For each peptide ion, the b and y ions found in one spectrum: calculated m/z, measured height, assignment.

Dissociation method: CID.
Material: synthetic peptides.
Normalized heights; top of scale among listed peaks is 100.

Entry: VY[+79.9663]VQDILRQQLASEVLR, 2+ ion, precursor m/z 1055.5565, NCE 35
```
mz 343.105 intens 4 = b2
mz 387.271 intens 8 = y3
mz 442.174 intens 3 = b3
mz 516.314 intens 5 = y4
mz 570.232 intens 2 = b4
mz 598.297 intens 1 = b9^2
mz 600.346 intens 7 = y10^2
mz 603.346 intens 12 = y5
mz 656.888 intens 14 = y11^2
mz 662.326 intens 2 = b10^2
mz 674.383 intens 16 = y6
mz 685.259 intens 5 = b5
mz 713.430 intens 100 = y12^2
mz 718.869 intens 2 = b11^2
mz 754.387 intens 2 = b12^2
mz 770.944 intens 19 = y13^2
mz 787.467 intens 16 = y7
mz 797.903 intens 2 = b13^2
mz 798.343 intens 2 = b6
mz 834.973 intens 6 = y14^2
mz 884.507 intens 10 = y15^2
mz 911.427 intens 6 = b7
mz 915.526 intens 12 = y8
mz 968.501 intens 4 = b16^2
mz 1006.022 intens 11 = y16^2
mz 1043.584 intens 11 = y9
mz 1067.529 intens 5 = b8
mz 1195.587 intens 6 = b9
mz 1199.686 intens 3 = y10
mz 1312.770 intens 3 = y11
mz 1323.646 intens 12 = b10
mz 1425.854 intens 2 = y12
mz 1436.730 intens 9 = b11
mz 1507.767 intens 10 = b12
mz 1723.841 intens 3 = b14
mz 1822.910 intens 4 = b15
mz 1935.994 intens 8 = b16
```

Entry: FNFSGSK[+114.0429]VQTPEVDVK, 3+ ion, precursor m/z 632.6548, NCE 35
```
mz 230.642 intens 3 = y4^2
mz 246.181 intens 24 = y2
mz 262.119 intens 19 = b2
mz 295.163 intens 3 = y5^2
mz 343.690 intens 14 = y6^2
mz 361.208 intens 3 = y3
mz 394.213 intens 8 = y7^2
mz 409.187 intens 8 = b3
mz 458.243 intens 11 = y8^2
mz 460.277 intens 10 = y4
mz 491.243 intens 9 = b8^2
mz 496.219 intens 8 = b4
mz 507.777 intens 5 = y9^2
mz 553.241 intens 12 = b5
mz 555.272 intens 20 = b9^2
mz 589.319 intens 38 = y5
mz 605.796 intens 21 = b10^2
mz 640.273 intens 5 = b6
mz 654.323 intens 5 = b11^2
mz 672.362 intens 17 = y11^2
mz 686.372 intens 50 = y6
mz 700.873 intens 21 = y12^2
mz 718.844 intens 11 = b12^2
mz 744.389 intens 44 = y13^2
mz 768.378 intens 14 = b13^2
mz 787.420 intens 37 = y7
mz 817.923 intens 100 = y14^2
mz 825.892 intens 36 = b14^2
mz 875.426 intens 17 = b15^2
mz 882.410 intens 26 = b7
mz 915.478 intens 15 = y8
mz 981.479 intens 9 = b8
mz 1014.547 intens 2 = y9
mz 1109.537 intens 4 = b9
mz 1210.585 intens 5 = b10
```

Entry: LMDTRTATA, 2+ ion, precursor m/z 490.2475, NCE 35
```
mz 191.103 intens 15 = y2
mz 245.132 intens 20 = b2
mz 262.140 intens 3 = y3
mz 359.681 intens 11 = b6^2
mz 360.159 intens 10 = b3
mz 363.187 intens 3 = y4
mz 368.185 intens 2 = y7^2
mz 395.200 intens 81 = b7^2
mz 433.705 intens 10 = y8^2
mz 445.724 intens 30 = b8^2
mz 461.206 intens 7 = b4
mz 519.289 intens 5 = y5
mz 617.308 intens 11 = b5
mz 620.336 intens 13 = y6
mz 718.355 intens 17 = b6
mz 735.363 intens 100 = y7
mz 789.392 intens 40 = b7
mz 866.404 intens 7 = y8
mz 890.440 intens 3 = b8
```

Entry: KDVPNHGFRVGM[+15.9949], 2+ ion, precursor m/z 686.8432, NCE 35
```
mz 223.075 intens 1 = y2
mz 244.129 intens 8 = b2
mz 322.143 intens 1 = y3
mz 341.671 intens 1 = y6^2
mz 343.198 intens 17 = b3
mz 410.200 intens 5 = y7^2
mz 440.250 intens 3 = b4
mz 448.225 intens 2 = b8^2
mz 467.222 intens 4 = y8^2
mz 478.244 intens 5 = y4
mz 515.748 intens 34 = y9^2
mz 526.275 intens 4 = b9^2
mz 554.293 intens 4 = b5
mz 565.282 intens 100 = y10^2
mz 575.809 intens 5 = b10^2
mz 604.320 intens 21 = b11^2
mz 622.796 intens 31 = y11^2
mz 625.313 intens 6 = y5
mz 691.352 intens 2 = b6
mz 748.374 intens 3 = b7
mz 819.393 intens 13 = y7
mz 895.442 intens 3 = b8
mz 933.436 intens 7 = y8
mz 1030.489 intens 52 = y9
mz 1051.543 intens 2 = b9
mz 1129.557 intens 10 = y10
mz 1207.633 intens 2 = b11
mz 1244.584 intens 3 = y11
```

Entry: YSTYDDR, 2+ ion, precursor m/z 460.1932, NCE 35
```
mz 175.119 intens 12 = y1
mz 251.103 intens 38 = b2
mz 284.622 intens 3 = y4^2
mz 290.146 intens 43 = y2
mz 335.146 intens 9 = y5^2
mz 352.150 intens 5 = b3
mz 405.173 intens 20 = y3
mz 515.214 intens 3 = b4
mz 568.236 intens 34 = y4
mz 630.241 intens 28 = b5
mz 669.284 intens 100 = y5
mz 745.268 intens 8 = b6
mz 756.316 intens 22 = y6
```

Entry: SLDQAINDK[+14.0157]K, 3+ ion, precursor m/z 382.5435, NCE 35
```
mz 201.123 intens 9 = b2
mz 289.223 intens 2 = y2
mz 316.150 intens 1 = b3
mz 415.740 intens 4 = y7^2
mz 473.254 intens 100 = y8^2
mz 518.293 intens 1 = y4
mz 529.796 intens 3 = y9^2
```

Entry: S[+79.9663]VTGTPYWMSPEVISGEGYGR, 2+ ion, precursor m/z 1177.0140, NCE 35
```
mz 395.204 intens 2 = y3
mz 452.225 intens 13 = y4
mz 526.191 intens 5 = b5
mz 533.762 intens 1 = y10^2
mz 581.268 intens 4 = y5
mz 582.288 intens 2 = y11^2
mz 625.804 intens 1 = y12^2
mz 638.289 intens 17 = y6
mz 725.321 intens 57 = y7
mz 784.364 intens 3 = y14^2
mz 786.307 intens 3 = b7
mz 838.405 intens 43 = y8
mz 865.896 intens 9 = y15^2
mz 914.422 intens 32 = y16^2
mz 937.474 intens 13 = y9
mz 964.946 intens 4 = y17^2
mz 972.386 intens 4 = b8
mz 993.457 intens 17 = y18^2
mz 1043.981 intens 21 = y19^2
mz 1066.516 intens 11 = y10
mz 1093.515 intens 5 = y20^2
mz 1103.427 intens 7 = b9
mz 1163.569 intens 50 = y11
mz 1190.459 intens 2 = b10
mz 1250.601 intens 100 = y12
mz 1287.512 intens 2 = b11
mz 1381.642 intens 43 = y13
mz 1416.554 intens 4 = b12
mz 1515.623 intens 3 = b13
mz 1567.721 intens 39 = y14
mz 1628.707 intens 4 = b14
mz 1730.784 intens 3 = y15
mz 1827.837 intens 40 = y16
mz 1901.803 intens 2 = b17
mz 1928.885 intens 1 = y17
```

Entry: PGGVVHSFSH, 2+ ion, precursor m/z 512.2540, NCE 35
```
mz 155.081 intens 5 = b2
mz 156.077 intens 15 = y1
mz 212.103 intens 18 = b3
mz 243.109 intens 13 = y2
mz 274.153 intens 2 = b6^2
mz 307.638 intens 2 = y5^2
mz 311.171 intens 50 = b4
mz 317.669 intens 3 = b7^2
mz 357.172 intens 10 = y6^2
mz 390.177 intens 21 = y3
mz 391.203 intens 8 = b8^2
mz 406.706 intens 8 = y7^2
mz 410.240 intens 47 = b5
mz 435.217 intens 57 = y8^2
mz 463.728 intens 55 = y9^2
mz 477.209 intens 75 = y4
mz 547.299 intens 54 = b6
mz 614.268 intens 100 = y5
mz 634.331 intens 27 = b7
mz 713.337 intens 75 = y6
mz 781.399 intens 25 = b8
mz 812.405 intens 8 = y7
mz 868.431 intens 52 = b9
mz 869.426 intens 27 = y8
mz 926.448 intens 22 = y9
```

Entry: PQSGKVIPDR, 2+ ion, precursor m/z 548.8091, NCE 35
```
mz 175.119 intens 21 = y1
mz 226.119 intens 27 = b2
mz 290.146 intens 1 = y2
mz 313.151 intens 12 = b3
mz 364.227 intens 1 = y6^2
mz 370.172 intens 7 = b4
mz 387.199 intens 53 = y3
mz 392.737 intens 8 = y7^2
mz 436.253 intens 18 = y8^2
mz 461.753 intens 14 = b9^2
mz 498.267 intens 22 = b5
mz 500.283 intens 62 = y4
mz 597.336 intens 12 = b6
mz 599.351 intens 49 = y5
mz 710.420 intens 43 = b7
mz 727.446 intens 9 = y6
mz 784.468 intens 23 = y7
mz 807.472 intens 1 = b8
mz 871.500 intens 100 = y8
mz 922.499 intens 44 = b9
mz 999.558 intens 4 = y9
```

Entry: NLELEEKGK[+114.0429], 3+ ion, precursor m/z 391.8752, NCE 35
```
mz 223.640 intens 2 = y3^2
mz 228.134 intens 23 = b2
mz 261.156 intens 4 = y1
mz 288.161 intens 6 = y4^2
mz 318.177 intens 12 = y2
mz 352.682 intens 8 = y5^2
mz 357.177 intens 17 = b3
mz 409.224 intens 33 = y6^2
mz 428.724 intens 8 = b7^2
mz 446.272 intens 4 = y3
mz 457.235 intens 5 = b8^2
mz 470.261 intens 6 = b4
mz 473.746 intens 57 = y7^2
mz 530.288 intens 100 = y8^2
mz 575.315 intens 12 = y4
mz 599.304 intens 3 = b5
mz 704.357 intens 4 = y5
mz 728.346 intens 3 = b6
mz 817.441 intens 3 = y6
```